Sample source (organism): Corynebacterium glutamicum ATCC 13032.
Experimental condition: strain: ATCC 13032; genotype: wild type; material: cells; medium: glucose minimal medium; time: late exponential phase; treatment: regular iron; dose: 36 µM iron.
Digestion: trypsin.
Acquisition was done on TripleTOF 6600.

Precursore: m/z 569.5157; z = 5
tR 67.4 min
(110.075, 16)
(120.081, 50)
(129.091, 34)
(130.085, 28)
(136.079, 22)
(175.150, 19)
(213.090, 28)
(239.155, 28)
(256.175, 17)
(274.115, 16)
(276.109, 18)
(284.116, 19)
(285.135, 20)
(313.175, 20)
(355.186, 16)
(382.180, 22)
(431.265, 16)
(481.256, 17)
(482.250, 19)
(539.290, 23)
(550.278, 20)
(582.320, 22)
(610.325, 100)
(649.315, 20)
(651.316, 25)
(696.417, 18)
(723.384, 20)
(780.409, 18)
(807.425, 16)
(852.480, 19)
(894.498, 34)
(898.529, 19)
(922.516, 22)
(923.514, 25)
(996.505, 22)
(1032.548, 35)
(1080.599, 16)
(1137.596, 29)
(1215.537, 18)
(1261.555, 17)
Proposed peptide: VRPEQIQAIVDGSASVIGTSHRQPAVK
Confidence in the match: tentative, 60%
Alternative assignments: none in contention
Neutral mass: 2842.542 Da
Peak assignments: 1080.60 = y10; 256.18 = b2; 610.33 = b5; 922.52 = b8; 130.09 = y1-NH3; 239.16 = b2-NH3; 996.51 = b20-NH3++; 482.25 = internal TSHR; 923.51 = b8 isotope